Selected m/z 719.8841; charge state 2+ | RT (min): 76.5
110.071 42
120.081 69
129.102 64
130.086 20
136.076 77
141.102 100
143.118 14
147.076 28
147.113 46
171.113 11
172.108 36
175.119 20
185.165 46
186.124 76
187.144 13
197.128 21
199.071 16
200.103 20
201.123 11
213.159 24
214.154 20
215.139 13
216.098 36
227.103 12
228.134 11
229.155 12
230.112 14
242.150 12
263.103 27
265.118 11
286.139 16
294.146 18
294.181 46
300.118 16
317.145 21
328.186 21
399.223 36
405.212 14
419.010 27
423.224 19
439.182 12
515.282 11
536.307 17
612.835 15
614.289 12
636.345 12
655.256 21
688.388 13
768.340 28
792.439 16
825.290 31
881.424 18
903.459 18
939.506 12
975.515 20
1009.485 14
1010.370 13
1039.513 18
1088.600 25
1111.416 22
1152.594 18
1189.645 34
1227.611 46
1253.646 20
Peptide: K[Carbamidomethyl]TIDM[Oxidation]LQIEFK
Confidence: 55%
Other possibilities: [Carbamidomethyl]-KTIDM[Oxidation]LQIEFK (confidence 35%)
Localization is not certain.
Protein match: Peripherin-2 (PRPH2, P17810); Protein positions: 154-164; Observed mass: 1437.754 Da
Annotated peaks for the leading candidate: 147.113 y1; 294.181 y2; 423.224 y3; 536.307 y4; 1039.513 y8; 1152.594 y9; 1253.646 y10; 515.282 b4; 903.459 b7; 129.102 y1-H2O; 130.086 y1-NH3; 405.212 y3-H2O; 975.515 y8-CH4SO; 1088.600 y9-CH4SO; 1189.645 y10-CH4SO; 120.081 immonium F

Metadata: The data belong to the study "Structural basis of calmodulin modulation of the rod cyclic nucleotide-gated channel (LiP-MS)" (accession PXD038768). organism=Bos taurus. Sample conditions: material: rod outer segment membranes. Protease for the digest: trypsin. Instrument: Orbitrap Exploris 480 (fragmentation by HCD).